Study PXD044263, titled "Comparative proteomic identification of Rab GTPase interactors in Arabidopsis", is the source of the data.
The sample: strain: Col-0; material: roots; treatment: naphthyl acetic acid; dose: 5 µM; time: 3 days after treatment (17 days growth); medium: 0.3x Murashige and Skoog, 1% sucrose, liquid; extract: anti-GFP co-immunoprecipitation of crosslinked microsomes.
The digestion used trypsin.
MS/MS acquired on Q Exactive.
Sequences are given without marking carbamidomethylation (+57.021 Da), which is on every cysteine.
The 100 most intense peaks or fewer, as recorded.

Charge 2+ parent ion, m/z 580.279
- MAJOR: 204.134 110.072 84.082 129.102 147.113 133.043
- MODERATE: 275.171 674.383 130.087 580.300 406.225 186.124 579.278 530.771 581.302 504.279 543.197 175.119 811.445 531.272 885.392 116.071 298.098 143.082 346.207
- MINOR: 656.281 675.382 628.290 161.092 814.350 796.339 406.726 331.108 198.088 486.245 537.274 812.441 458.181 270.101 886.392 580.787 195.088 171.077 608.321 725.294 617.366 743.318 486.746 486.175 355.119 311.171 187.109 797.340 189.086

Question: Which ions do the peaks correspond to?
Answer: y1 +K = 147.11; y2 +G = 204.13; y3 +A = 275.17; y4 +A = 346.21; y6 +SA = 504.28; y7 +I = 617.37; y8 +G = 674.38; y9 +H = 811.45; y9++ = 406.23; y10++ +C = 486.25; b2 +ST = 189.09; b4 +CH = 486.18; b5 +G = 543.20; b6 +I = 656.28; b7 +S = 743.32; b8 +A = 814.35; b9 +A = 885.39; y1-H2O = 129.10; y1-NH3 = 130.09; y2-H2O = 186.12; y2-NH3 = 187.11; b2-H2O = 171.08; b3-H2O = 331.11; b7-H2O = 725.29; b8-H2O = 796.34; a2 = 161.09; a4 = 458.18; a6 = 628.29; internal AA = 143.08; internal HG = 195.09; internal CH-CO = 270.10; internal CH = 298.10; internal CHG = 355.12; imm. K-NH3 = 84.08; imm. H = 110.07; imm. C(cam) = 133.04; y9++ 13C = 406.73; y10++ 13C = 486.75; y8 13C = 675.38; b8-H2O 13C = 797.34; y9 13C = 812.44; b9 13C = 886.39

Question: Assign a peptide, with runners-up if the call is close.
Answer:
- STCHGISAAAGK | near certain, 99%

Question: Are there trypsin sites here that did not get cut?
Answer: It has none.